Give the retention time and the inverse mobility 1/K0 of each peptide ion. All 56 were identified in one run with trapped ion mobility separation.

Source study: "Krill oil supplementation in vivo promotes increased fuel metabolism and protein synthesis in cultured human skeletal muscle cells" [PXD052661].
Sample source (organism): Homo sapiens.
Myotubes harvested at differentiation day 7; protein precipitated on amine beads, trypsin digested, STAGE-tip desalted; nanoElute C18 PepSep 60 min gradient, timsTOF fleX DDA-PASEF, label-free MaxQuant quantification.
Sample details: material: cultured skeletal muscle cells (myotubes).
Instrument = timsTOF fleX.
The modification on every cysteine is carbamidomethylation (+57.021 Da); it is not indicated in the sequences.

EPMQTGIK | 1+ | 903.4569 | 10.3 min | 1.229
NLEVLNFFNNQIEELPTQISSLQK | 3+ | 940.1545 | 59.4 min | 0.925
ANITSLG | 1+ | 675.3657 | 19.2 min | 1.077
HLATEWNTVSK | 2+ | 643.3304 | 14.4 min | 0.856
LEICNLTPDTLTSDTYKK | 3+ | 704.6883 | 31.6 min | 0.868
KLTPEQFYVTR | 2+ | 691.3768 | 21.3 min | 0.896
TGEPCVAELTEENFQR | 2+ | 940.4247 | 29.6 min | 1.014
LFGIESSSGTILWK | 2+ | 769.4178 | 44.7 min | 0.943
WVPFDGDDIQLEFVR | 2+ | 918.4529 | 51.8 min | 1.005
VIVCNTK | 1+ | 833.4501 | 7.9 min | 1.200
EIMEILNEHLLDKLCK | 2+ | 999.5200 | 37.9 min | 1.075
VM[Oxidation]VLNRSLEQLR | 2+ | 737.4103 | 47.0 min | 0.947
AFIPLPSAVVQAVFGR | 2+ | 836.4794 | 61.0 min | 0.983
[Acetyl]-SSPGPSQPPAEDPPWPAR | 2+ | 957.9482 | 30.4 min | 1.011
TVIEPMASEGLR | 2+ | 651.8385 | 24.3 min | 0.862
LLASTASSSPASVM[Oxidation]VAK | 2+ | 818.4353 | 37.5 min | 0.975
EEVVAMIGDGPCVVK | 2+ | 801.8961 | 32.6 min | 0.960
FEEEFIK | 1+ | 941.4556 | 22.5 min | 1.271
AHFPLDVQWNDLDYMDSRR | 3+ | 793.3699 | 39.3 min | 0.894
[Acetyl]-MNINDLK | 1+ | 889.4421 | 30.0 min | 1.252
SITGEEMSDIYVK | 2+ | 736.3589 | 26.3 min | 0.934
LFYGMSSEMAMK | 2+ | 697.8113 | 30.8 min | 0.889
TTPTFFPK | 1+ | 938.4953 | 23.1 min | 1.271
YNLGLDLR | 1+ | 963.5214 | 29.4 min | 1.270
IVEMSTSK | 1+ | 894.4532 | 9.6 min | 1.250
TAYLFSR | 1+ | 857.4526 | 20.0 min | 1.221
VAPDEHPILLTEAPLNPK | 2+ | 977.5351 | 28.8 min | 1.055
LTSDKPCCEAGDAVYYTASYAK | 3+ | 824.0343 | 23.8 min | 0.950
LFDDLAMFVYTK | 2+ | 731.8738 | 52.1 min | 0.924
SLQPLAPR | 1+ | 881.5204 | 15.9 min | 1.237
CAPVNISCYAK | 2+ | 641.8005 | 20.2 min | 0.877
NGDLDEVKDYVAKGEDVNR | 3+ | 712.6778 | 24.8 min | 0.867
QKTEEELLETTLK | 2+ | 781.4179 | 23.7 min | 0.964
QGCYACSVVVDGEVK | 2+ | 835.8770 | 21.4 min | 0.966
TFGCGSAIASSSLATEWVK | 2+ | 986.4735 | 37.9 min | 1.046
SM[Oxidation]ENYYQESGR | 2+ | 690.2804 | 9.1 min | 0.855
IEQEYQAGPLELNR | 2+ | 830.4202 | 25.8 min | 0.963
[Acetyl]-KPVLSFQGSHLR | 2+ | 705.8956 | 23.5 min | 0.949
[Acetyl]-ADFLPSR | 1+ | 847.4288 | 32.6 min | 1.206
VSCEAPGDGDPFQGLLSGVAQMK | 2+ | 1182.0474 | 50.9 min | 1.160
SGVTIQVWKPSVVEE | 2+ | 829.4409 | 35.4 min | 0.962
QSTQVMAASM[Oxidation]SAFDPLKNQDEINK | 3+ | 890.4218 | 28.9 min | 0.902
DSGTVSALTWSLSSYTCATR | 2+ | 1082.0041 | 44.8 min | 1.096
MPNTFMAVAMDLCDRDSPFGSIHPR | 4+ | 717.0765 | 47.5 min | 0.872
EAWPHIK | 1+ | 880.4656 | 14.7 min | 1.242
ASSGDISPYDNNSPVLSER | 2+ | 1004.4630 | 23.8 min | 1.038
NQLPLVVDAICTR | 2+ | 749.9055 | 37.2 min | 0.949
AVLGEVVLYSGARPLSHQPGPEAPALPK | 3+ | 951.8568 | 34.3 min | 0.986
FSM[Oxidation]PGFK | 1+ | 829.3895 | 15.3 min | 1.209
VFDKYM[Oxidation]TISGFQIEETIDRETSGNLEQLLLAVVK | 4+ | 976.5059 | 60.8 min | 0.909
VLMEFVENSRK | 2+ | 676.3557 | 21.9 min | 0.918
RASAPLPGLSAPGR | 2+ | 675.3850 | 18.9 min | 0.880
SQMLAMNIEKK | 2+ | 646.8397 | 17.4 min | 0.890
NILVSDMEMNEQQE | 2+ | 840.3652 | 33.5 min | 0.968
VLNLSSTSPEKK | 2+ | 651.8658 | 12.4 min | 0.892
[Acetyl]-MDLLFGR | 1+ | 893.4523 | 55.6 min | 1.258